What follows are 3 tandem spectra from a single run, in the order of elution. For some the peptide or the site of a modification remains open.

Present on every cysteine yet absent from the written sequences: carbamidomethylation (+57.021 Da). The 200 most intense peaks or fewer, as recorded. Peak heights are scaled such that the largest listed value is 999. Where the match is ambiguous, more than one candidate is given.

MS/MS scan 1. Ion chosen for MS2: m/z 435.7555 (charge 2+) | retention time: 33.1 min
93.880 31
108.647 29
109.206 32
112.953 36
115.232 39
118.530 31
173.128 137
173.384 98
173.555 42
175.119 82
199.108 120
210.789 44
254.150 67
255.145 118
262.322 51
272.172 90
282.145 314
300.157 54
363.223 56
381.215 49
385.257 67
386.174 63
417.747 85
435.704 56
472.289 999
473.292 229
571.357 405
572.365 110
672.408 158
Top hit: no confident match
Measured neutral mass: 869.496 Da

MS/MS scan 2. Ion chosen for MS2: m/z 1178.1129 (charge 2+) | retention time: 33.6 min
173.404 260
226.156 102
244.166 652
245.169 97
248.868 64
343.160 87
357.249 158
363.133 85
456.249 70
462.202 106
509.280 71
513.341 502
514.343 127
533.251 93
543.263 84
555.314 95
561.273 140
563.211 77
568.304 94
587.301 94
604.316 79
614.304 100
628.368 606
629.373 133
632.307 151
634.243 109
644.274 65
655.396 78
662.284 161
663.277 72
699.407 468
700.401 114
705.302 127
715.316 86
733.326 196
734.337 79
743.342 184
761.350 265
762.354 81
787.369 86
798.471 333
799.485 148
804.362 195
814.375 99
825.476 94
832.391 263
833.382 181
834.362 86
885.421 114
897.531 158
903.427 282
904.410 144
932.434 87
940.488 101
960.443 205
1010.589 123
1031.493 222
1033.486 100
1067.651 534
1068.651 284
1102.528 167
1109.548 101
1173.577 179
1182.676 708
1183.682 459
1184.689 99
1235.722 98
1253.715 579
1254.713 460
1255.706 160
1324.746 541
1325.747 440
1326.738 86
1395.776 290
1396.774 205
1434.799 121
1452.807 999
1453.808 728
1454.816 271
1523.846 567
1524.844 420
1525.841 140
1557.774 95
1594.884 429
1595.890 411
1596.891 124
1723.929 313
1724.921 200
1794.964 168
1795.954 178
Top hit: no confident match
Measured neutral mass: 2354.211 Da

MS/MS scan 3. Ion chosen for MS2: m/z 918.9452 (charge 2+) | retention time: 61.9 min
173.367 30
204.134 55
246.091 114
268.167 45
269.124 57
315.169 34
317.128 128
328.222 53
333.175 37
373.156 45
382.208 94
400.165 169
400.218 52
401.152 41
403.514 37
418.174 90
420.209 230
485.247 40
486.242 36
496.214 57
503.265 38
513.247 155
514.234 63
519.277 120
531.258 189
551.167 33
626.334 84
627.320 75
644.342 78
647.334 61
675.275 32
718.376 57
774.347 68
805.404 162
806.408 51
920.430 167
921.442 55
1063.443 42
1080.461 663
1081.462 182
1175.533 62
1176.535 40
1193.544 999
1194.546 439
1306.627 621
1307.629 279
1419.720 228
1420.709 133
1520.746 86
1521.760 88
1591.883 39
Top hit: no reliable match
Measured neutral mass: 1835.876 Da

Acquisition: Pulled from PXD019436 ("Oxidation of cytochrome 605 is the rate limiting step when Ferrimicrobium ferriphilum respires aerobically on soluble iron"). Biological source: Ferrimicrobium acidiphilum DSM 19497. Enzymatic digestion was performed using trypsin. Note that the data were acquired on Orbitrap Fusion with HCD fragmentation.